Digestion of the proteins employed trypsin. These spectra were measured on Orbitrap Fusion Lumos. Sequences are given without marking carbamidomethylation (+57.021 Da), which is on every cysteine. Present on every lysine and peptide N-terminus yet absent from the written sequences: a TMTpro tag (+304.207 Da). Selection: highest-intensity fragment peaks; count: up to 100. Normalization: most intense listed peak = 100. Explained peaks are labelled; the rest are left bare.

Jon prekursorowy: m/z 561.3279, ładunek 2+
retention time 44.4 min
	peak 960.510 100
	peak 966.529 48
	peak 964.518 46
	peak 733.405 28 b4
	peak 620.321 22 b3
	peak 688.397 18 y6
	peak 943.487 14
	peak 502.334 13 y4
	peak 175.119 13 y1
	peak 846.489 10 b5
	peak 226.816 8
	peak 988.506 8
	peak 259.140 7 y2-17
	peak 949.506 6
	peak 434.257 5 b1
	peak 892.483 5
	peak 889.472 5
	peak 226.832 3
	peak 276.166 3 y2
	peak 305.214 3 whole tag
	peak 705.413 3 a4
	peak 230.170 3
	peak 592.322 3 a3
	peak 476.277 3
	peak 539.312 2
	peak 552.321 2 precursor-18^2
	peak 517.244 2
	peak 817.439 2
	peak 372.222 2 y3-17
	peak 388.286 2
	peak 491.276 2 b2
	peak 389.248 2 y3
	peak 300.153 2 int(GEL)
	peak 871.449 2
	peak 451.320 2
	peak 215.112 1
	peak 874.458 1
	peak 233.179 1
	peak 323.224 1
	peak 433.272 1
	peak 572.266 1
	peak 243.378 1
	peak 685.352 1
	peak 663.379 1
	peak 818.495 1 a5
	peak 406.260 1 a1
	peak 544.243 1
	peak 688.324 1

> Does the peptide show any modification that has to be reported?
Modifications to report: none.

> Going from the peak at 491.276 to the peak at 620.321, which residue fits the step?
The distance between the peaks is 129.045, which fits the residue mass of glutamate (E), 129.043.

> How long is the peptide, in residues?
7 amino acid residues.

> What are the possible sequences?
EGELITR (0.99)

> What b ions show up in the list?
b1, b2, b3, b4 and b5.

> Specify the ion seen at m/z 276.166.
That's y2 at m/z 276.166, in other words the last 2 residues (TR), charge 1+.

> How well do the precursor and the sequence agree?
Taking 561.3279 as the calculated m/z, the error equals 0.0 ppm.

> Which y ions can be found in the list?
y1, y2, y3, y4 and y6.